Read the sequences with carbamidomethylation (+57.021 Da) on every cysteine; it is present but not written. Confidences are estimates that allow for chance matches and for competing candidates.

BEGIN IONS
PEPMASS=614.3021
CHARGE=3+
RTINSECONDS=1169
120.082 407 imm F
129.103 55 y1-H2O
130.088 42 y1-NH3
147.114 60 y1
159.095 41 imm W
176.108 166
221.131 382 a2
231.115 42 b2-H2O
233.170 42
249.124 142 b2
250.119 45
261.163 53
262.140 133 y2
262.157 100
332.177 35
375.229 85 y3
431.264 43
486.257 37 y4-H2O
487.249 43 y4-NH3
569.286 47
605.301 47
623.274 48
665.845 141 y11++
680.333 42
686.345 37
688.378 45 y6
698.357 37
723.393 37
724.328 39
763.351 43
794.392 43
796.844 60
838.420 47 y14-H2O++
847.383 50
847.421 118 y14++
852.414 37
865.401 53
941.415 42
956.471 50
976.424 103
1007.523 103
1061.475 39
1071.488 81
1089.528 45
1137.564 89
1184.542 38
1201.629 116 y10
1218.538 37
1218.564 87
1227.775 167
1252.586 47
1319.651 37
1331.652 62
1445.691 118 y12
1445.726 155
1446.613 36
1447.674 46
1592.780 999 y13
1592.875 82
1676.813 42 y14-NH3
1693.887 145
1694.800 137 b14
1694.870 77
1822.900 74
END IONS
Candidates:
- FTFDEGRWNAIELDK (prob. 0.99)
Modifications: none
Elemental formula: C84H121N21O26
Cleavages seen: 9 of 14
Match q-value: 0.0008

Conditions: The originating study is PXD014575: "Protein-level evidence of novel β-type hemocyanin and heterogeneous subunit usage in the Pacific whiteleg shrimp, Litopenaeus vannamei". The sample was taken from Penaeus vannamei. Sample details: material: hemolymph. Digestion protease: trypsin. The measurements were made on TripleTOF 5600.